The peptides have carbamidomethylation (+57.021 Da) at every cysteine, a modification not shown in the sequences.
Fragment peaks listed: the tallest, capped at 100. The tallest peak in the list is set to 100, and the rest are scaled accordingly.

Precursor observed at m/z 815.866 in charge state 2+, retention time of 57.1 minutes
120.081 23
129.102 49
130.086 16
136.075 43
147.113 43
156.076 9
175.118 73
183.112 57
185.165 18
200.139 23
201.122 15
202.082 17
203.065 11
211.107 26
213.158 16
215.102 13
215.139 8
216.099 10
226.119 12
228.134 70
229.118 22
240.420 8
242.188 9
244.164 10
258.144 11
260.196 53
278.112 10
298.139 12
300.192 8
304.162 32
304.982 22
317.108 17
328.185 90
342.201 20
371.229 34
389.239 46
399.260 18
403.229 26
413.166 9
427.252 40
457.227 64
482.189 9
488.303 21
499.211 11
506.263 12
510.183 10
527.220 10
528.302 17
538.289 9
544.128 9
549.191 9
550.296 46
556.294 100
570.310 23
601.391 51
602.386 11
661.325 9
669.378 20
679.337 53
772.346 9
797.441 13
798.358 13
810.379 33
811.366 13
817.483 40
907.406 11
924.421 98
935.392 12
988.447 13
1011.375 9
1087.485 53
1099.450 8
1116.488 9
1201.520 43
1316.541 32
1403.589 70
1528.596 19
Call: LNSDNYNMEFVER
Reliability: 0.99
Chemical formula: C69H103N19O25S
Explained intensity: 39%
Neutral mass: 1629.717 Da
Marked peaks: 120.08 immonium F, 136.08 immonium Y, 175.12 y1, 200.14 a2, 211.11 b2-NH3, 228.13 b2, 298.14 b3-NH3, 304.16 y2, 317.11 int NSD, 403.23 y3, 413.17 b4-NH3, 550.30 y4, 661.33 y5-H2O, 679.34 y5, 810.38 y6, 924.42 y7, 1087.49 y8, 1201.52 y9, 1316.54 y10, 1403.59 y11

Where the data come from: Digestion was done with trypsin. Measured on Q Exactive HF-X (HCD).